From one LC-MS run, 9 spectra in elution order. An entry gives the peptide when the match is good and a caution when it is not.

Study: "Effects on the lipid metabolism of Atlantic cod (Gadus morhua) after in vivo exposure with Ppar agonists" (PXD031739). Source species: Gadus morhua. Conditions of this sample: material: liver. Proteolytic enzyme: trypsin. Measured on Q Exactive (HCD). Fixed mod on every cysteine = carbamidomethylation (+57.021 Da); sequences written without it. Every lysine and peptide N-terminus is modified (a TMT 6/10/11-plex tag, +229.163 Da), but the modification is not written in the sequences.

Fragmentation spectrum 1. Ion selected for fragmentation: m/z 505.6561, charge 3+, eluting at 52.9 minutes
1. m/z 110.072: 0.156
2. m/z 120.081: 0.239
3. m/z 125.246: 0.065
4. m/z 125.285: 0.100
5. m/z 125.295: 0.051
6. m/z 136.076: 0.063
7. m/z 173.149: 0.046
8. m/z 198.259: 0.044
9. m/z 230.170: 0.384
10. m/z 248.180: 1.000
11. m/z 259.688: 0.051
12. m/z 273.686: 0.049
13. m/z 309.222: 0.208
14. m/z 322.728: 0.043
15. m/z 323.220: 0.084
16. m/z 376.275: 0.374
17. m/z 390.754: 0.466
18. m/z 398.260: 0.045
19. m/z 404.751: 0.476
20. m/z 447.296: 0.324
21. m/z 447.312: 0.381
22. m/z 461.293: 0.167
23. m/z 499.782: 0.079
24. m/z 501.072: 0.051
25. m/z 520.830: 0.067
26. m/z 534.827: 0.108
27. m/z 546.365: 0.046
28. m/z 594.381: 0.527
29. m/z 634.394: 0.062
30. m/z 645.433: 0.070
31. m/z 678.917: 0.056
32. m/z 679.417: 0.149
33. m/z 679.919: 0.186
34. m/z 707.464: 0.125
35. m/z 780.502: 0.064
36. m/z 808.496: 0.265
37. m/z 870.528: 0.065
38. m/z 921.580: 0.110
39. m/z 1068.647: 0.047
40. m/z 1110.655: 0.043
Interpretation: none found

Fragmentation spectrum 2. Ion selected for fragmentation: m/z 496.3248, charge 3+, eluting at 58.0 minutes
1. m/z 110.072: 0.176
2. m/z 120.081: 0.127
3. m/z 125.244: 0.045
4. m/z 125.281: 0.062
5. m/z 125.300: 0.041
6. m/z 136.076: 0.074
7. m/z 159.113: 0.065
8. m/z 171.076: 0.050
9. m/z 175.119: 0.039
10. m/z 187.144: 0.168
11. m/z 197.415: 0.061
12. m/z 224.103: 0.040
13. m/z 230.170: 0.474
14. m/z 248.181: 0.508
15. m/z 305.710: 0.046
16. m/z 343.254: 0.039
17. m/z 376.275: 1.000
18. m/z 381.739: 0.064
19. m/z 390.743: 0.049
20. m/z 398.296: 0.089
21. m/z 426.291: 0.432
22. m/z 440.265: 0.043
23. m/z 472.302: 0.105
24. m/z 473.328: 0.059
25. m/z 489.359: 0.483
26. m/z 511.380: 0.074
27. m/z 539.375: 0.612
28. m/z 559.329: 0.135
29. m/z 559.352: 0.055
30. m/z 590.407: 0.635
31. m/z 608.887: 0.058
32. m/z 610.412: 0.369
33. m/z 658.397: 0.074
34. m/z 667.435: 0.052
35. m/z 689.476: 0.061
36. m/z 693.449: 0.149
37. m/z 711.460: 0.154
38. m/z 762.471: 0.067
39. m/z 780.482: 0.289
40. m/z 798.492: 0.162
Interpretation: PVIATSVTIK - firm, 99%
Modified residues: only the fixed ones; Calculated monoisotopic mass: 1485.9536 Da; Share of listed intensity explained: 68%; Residues whose order the peaks leave open: P1-V2
Annotation: y1 = 376.275, y3 = 590.407, b3 = 539.375, y2 = 489.359, tag ion = 230.170, b2 = 426.291, b4 = 610.412, b6-H2O = 780.482, b6 = 798.492, b5 = 711.460, b5-H2O = 693.449, a2 = 398.296, a3 = 511.380, y4 = 689.476

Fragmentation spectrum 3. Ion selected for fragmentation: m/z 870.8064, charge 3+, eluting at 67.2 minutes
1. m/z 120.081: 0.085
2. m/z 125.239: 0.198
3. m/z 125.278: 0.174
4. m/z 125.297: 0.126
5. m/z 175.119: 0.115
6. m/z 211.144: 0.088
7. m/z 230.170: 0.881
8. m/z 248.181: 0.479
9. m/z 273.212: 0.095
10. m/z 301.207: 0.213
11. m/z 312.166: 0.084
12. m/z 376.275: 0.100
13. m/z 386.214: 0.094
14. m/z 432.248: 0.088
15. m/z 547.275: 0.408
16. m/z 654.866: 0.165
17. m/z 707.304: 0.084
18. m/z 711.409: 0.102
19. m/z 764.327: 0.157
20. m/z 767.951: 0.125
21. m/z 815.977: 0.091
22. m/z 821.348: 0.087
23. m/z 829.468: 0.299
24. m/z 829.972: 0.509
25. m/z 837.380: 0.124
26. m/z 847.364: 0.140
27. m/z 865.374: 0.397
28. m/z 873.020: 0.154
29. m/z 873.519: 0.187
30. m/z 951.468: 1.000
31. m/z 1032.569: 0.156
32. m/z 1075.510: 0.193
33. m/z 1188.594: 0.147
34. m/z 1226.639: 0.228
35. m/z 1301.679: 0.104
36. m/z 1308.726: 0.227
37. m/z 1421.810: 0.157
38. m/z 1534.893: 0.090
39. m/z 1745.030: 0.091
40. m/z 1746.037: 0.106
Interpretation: AMDCGTPLLIKPAAYYGPGR selected as M+1 - firm, 99%
Modified residues: only the fixed ones; Calculated monoisotopic mass: 2608.3911 Da; Share of listed intensity explained: 77%; Residues whose order the peaks leave open: P7-L8, P12-Y16, G17-G19
Annotation: y9 = 951.468, tag ion = 230.170, b11^2+ = 829.972, b3 = 547.275, b6 = 865.374, y10 = 1308.726, b1 = 301.207, b8 = 1075.510, y14^2+ isotope = 873.519, y10^2+ = 654.866, b5 = 764.327, y11 = 1421.810, y14^2+ = 873.020, b9 = 1188.594, b6-H2O = 847.364, y12^2+ = 767.951, a6 = 837.380, y1 = 175.119, y14 isotope = 1746.037, b10 = 1301.679, y11^2+ = 711.409, a1 = 273.212, y4 = 386.214, y14 = 1745.030, y13-NH3^2+ = 815.977, y12 = 1534.893, internal PL = 211.144, b2 = 432.248, y3-NH3 = 312.166, b4 = 707.304

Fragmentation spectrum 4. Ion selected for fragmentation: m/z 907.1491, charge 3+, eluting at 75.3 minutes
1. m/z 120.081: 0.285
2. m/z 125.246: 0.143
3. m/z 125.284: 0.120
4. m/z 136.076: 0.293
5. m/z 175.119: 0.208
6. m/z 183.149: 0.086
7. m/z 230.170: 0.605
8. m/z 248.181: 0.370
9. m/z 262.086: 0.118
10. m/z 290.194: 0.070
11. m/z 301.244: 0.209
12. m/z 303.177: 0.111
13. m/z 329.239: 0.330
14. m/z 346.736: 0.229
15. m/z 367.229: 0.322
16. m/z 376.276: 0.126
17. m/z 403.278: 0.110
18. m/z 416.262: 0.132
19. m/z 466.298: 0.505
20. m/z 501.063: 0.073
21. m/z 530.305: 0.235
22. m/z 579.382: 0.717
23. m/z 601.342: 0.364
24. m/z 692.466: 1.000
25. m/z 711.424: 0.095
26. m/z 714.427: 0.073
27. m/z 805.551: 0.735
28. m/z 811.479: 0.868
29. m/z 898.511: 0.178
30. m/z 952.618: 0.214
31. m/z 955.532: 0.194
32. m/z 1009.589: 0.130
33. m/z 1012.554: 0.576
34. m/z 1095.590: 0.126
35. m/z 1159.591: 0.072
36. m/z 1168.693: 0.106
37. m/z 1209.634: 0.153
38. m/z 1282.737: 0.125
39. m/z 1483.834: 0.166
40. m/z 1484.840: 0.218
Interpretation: HIILIFTDGGYN[Deamidated]MGGSPLANLQR selected as M+2 - fair, 75% or HIILIFTDGGYNMGGSPLANLQR selected as M+3 - speculative, 15%
A deamidated peptide is hard to tell from a heavier isotope of the unmodified one.
Annotation under the best match: y7 = 811.479, tag ion = 230.170, y10 = 1012.554, y5 = 601.342, b1 = 367.229, immonium Y = 136.076, immonium F = 120.081, y4 = 530.305, y1 = 175.119, y9 = 955.532, y8 = 898.511, y3 = 416.262, y2 = 303.177, y6 = 714.427

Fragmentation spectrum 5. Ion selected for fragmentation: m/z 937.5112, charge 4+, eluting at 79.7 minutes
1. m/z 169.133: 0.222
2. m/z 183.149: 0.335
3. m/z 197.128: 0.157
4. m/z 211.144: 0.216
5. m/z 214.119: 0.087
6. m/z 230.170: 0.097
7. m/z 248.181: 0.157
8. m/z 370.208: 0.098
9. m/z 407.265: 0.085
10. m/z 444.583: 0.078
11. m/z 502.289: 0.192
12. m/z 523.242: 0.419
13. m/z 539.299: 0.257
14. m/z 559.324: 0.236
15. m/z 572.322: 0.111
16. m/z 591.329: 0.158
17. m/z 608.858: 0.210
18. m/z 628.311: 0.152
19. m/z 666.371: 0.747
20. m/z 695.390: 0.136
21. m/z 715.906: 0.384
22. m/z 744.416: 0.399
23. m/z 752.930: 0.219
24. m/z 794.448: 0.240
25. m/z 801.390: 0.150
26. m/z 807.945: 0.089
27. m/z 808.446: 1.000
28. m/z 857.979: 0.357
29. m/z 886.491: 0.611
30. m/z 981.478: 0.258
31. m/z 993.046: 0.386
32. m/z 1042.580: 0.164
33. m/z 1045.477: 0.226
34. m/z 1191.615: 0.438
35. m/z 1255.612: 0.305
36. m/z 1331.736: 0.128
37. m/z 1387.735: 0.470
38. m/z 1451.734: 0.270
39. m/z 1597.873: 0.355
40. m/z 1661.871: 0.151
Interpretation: KYTHEVDVGQVGVNVPIPVPLPM[Oxidation]FSFTGSR selected as M+2 - good, 90%
Modified residues: oxidation on M23; Calculated monoisotopic mass: 3744.0115 Da; Share of listed intensity explained: 92%; Residues whose order the peaks leave open: K1-E5, V13-N14, P16-I17, P18-V19, P20-L21, P22-M23, F24-R30
Annotation: b10^2+ = 808.446, b7^2+ = 666.371, b12^2+ = 886.491, y13-CH4SO = 1387.735, y11-CH4SO = 1191.615, y9^2+ = 523.242, b9^2+ = 744.416, b14^2+ = 993.046, b8^2+ = 715.906, b11^2+ = 857.979, b10-H2O = 1597.873, internal PI-CO = 183.149, y11 = 1255.612, y13 = 1451.734, y9-CH4SO = 981.478, b10^3+ = 539.299, b5^2+ = 559.324, y9 = 1045.477, internal VP-CO = 169.133, internal PI = 211.144, b6^2+ = 608.858, b15^2+ = 1042.580, b12^3+ = 591.329, internal VP = 197.128, y11^2+ = 628.311, y15 = 1661.871, y7 = 801.390, b15^3+ = 695.390, b7 = 1331.736, b11^3+ = 572.322, internal VGVN = 370.208, tag ion = 230.170, internal VN = 214.119, internal VPIP = 407.265, b7^3+ = 444.583

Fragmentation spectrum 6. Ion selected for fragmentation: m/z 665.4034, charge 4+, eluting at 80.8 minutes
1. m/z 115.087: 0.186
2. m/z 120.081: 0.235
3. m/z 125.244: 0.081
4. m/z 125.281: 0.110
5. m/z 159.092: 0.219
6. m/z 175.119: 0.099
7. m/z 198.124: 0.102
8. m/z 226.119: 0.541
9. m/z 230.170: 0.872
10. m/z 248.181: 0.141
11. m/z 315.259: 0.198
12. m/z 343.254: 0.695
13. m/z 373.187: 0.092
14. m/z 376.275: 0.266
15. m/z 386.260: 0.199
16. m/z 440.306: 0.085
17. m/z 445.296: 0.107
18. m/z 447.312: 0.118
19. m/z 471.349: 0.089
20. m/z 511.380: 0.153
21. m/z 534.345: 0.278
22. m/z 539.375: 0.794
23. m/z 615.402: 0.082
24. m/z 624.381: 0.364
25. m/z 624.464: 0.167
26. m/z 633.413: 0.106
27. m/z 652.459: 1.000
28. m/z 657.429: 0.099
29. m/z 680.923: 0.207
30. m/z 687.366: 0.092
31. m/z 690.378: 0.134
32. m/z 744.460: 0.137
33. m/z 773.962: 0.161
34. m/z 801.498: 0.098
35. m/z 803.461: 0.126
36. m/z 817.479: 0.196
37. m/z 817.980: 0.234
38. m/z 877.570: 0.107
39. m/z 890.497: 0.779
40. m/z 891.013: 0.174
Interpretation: IPVIPQFSWIKPCVSAK selected as M+1 - firm, 99%
Modified residues: only the fixed ones; Calculated monoisotopic mass: 2656.5747 Da; Share of listed intensity explained: 86%; Residues whose order the peaks leave open: P5-Q6, P12-C13
Annotation: b4 = 652.459, tag ion = 230.170, b3 = 539.375, y6 = 890.497, b1 = 343.254, internal PQ = 226.119, y7^2+ = 624.381, y3 = 534.345, y1 = 376.275, immonium F = 120.081, y10^2+ isotope = 817.980, immonium W = 159.092, y8^2+ = 680.923, a1 = 315.259, y10^2+ = 817.479, y11^2+ = 891.013, a4 = 624.464, y9^2+ = 773.962, a3 = 511.380, internal SWIK = 744.460, y2 = 447.312, b6 = 877.570, y4 = 633.413, internal PQ-CO = 198.124, internal WIK = 657.429, internal PQF = 373.187, internal IK = 471.349, b2 = 440.306, y4-H2O = 615.402

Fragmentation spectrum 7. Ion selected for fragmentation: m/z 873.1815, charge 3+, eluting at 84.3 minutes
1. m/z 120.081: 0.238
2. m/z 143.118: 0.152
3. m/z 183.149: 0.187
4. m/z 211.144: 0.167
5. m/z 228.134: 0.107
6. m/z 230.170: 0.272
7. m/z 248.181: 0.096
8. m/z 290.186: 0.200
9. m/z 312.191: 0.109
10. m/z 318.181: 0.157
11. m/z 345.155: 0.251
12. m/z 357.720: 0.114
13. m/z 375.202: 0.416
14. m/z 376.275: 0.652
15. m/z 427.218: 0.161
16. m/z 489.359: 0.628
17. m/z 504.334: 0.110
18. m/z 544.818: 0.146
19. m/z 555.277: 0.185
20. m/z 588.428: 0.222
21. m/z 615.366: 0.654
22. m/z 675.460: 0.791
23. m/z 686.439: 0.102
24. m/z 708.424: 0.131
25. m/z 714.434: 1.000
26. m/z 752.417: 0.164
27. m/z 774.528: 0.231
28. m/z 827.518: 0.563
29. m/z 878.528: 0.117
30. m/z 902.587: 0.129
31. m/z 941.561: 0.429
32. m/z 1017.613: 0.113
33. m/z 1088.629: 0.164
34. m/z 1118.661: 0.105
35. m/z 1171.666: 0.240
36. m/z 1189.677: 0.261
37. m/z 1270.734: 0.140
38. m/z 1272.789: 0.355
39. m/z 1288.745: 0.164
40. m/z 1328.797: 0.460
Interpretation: LSGQVLNFTVPLTDQVSVIK selected as M+1 - firm, 99%
Modified residues: only the fixed ones; Calculated monoisotopic mass: 2615.5304 Da; Share of listed intensity explained: 82%; Residues whose order the peaks leave open: L1-Q4, P11-L12
Annotation: b5 = 714.434, y4 = 675.460, b4 = 615.366, y1 = 376.275, y2 = 489.359, b6 = 827.518, y10 = 1328.797, b7 = 941.561, internal LNF = 375.202, tag ion = 230.170, b9 = 1189.677, b9-H2O = 1171.666, immonium F = 120.081, y5 = 774.528, y3 = 588.428, internal PL-CO = 183.149, internal PLTDQ = 555.277, internal PL = 211.144, b10 = 1288.745, b8 = 1088.629, internal PLTD = 427.218, b10-H2O = 1270.734, y6 = 902.587, y7 = 1017.613, internal PLT = 312.191, internal QV = 228.134, y8 = 1118.661, a5 = 686.439

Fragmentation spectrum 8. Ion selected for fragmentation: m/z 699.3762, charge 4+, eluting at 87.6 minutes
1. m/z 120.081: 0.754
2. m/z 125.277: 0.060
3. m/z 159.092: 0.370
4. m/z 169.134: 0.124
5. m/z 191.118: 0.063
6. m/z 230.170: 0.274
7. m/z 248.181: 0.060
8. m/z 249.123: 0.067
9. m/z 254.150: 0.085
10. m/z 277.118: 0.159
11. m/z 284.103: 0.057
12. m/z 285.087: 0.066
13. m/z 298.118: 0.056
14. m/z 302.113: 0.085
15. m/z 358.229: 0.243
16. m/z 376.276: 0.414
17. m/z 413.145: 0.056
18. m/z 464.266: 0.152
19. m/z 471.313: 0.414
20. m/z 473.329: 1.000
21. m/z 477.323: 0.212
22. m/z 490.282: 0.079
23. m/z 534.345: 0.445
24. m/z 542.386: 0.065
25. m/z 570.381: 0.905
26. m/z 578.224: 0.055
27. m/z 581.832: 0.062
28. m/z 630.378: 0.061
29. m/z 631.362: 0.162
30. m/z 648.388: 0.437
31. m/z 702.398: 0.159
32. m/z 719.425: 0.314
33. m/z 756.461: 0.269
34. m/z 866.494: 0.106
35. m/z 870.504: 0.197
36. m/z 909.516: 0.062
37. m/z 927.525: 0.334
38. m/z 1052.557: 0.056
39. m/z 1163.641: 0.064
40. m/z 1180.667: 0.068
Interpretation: QIVWNGPVGVFEWDAFANGTK selected as M+1 - firm, 99%
Modified residues: only the fixed ones; Calculated monoisotopic mass: 2792.4692 Da; Share of listed intensity explained: 79%; Residues whose order the peaks leave open: P7-G9, V10-W13, D14-A15
Annotation: b3 = 570.381, immonium F = 120.081, y3 = 534.345, y4 = 648.388, b2 = 471.313, y1 = 376.276, immonium W = 159.092, b6 = 927.525, y5 = 719.425, tag ion = 230.170, b4 = 756.461, b1 = 358.229, y2 = 477.323, b5 = 870.504, y4-NH3 = 631.362, internal FE = 277.118, y5-NH3 = 702.398, y6 = 866.494, internal GPV = 254.150, internal WD = 302.113, b9 = 1180.667, internal FE-CO = 249.123, a3 = 542.386, b9-NH3 = 1163.641, b6-H2O = 909.516, y4-H2O = 630.378, y8 = 1052.557, internal FEWD = 578.224

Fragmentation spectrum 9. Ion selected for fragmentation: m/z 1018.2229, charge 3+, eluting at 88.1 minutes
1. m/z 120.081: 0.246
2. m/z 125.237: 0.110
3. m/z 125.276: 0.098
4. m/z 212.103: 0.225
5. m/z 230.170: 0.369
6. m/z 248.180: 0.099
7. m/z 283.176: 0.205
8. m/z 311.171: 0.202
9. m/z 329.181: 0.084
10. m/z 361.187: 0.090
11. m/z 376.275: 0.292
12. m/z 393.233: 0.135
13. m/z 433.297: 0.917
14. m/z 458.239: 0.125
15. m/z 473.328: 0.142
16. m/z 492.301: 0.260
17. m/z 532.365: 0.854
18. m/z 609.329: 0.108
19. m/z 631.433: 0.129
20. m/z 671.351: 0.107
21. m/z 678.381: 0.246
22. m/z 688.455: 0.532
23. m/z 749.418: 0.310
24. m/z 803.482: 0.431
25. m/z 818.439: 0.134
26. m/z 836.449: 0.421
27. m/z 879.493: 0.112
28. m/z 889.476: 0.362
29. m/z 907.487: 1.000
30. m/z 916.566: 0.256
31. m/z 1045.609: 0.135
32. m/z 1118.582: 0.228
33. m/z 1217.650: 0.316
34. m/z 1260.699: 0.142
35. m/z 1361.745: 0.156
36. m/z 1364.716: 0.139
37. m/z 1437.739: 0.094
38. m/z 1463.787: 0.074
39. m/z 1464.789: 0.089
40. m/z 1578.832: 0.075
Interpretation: YVWASAPGGVFVNITSQEIDGVVGK selected as M+1 - good, 90% or YVWASAPGGVFVN[Deamidated]ITSQEIDGVVGK - speculative, 5%
A deamidated peptide is hard to tell from a heavier isotope of the unmodified one.
Modified residues: only the fixed ones; Calculated monoisotopic mass: 3050.6483 Da; Share of listed intensity explained: 90%; Residues whose order the peaks leave open: P7-G9, N13-I14, S16-Q17
Annotation under the best match: b6 = 907.487, y2 = 433.297, y3 = 532.365, y5 = 688.455, y6 = 803.482, b5 = 836.449, tag ion = 230.170, b6-H2O = 889.476, b10 = 1217.650, b4 = 749.418, y1 = 376.275, b2 = 492.301, y7 = 916.566, b3 = 678.381, immonium F = 120.081, b9 = 1118.582, internal PGG = 212.103, internal PGGV = 311.171, y11 = 1361.745, y10 = 1260.699, b11 = 1364.716, y8 = 1045.609, b1 = 393.233, b5-H2O = 818.439, y4 = 631.433, internal PGGVF = 458.239, a6 = 879.493, internal FVN = 361.187, b12 isotope = 1464.789, internal NIT = 329.181, b12 = 1463.787